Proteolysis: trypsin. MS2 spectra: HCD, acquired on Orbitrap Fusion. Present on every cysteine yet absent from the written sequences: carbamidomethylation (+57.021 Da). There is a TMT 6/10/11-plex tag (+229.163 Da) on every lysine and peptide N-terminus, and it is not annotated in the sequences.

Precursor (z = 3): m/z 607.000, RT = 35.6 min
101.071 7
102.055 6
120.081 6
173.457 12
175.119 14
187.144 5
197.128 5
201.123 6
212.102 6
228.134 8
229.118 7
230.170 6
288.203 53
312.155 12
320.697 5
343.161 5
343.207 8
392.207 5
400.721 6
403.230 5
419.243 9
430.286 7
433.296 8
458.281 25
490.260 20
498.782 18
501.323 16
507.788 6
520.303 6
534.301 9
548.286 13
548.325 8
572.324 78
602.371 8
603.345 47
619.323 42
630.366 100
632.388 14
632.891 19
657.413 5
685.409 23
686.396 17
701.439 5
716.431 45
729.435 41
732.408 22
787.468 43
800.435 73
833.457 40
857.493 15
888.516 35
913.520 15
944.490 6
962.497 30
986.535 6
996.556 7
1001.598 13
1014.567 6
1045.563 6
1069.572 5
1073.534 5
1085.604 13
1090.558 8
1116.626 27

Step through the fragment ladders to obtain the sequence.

From precursor m/z 607.000 and charge 3+, the neutral mass comes to 1817.978 Da.

y ladder as read from the C-terminus, with water plus a proton (19.018) as the base:
y1 175.119: +156.101 = R
y2 288.203: +113.084 = L/I
y3 419.243: +131.040 = M
y4 548.286: +129.043 = E
y5 619.323: +71.037 = A
y6 732.408: +113.085 = L/I
y7 833.457: +101.049 = T
y8 962.497: +129.040 = E
y9 1090.558: +128.061 = Q
Spacing between the final y ion and MH+: 728.43 = an unread stretch

Stepping through the b ions from the N-terminus, beginning from a proton (1.007):
b2 430.286: +429.279 = a mass that would fit L/I + S, or T + V, after taking off the terminal +229.16
b3 501.323: +71.037 = A
b4 630.366: +129.043 = E
b5 729.435: +99.069 = V
b6 857.493: +128.058 = Q
b7 986.535: +129.042 = E

What the steps support is <429.279>AEVQETLAEMLR; they leave the rest open. L stands for leucine or isoleucine, which have the same mass.

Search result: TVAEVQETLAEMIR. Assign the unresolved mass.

429.279: (+229.16)-TV, 429.279 by calculation
The whole peptide comes to 1817.976 Da, against 1817.978 measured.

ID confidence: confident, 99%
Peaks accounted for: y1 (175.119); y2 (288.203); y3 (419.243); y4 (548.286); y5 (619.323); y6 (732.408); y7 (833.457); y8 (962.497); y9 (1090.558); b2 (430.286); b3 (501.323); b4 (630.366); b5 (729.435); b6 (857.493); b7 (986.535); y8-H2O (944.490); y9-NH3 (1073.534); b8-H2O (1069.572); a4 (602.371); a5 (701.439); immonium Q (101.071); immonium E (102.055); whole tag (230.170)